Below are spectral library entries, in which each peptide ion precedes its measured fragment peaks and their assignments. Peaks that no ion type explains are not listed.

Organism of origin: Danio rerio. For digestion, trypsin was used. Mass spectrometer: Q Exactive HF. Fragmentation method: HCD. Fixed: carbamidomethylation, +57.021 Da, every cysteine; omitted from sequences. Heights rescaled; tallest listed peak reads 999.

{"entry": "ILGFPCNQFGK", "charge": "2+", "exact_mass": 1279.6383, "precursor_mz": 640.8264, "ions": {"199.180": [462, "a2"], "204.133": [60, "y2"], "227.175": [346, "b2"], "284.195": [342, "b3"], "351.201": [72, "y3"], "425.697": [211, "y7 2+"], "850.386": [999, "y7"], "1054.474": [357, "y9"]}}
Certainty: 99%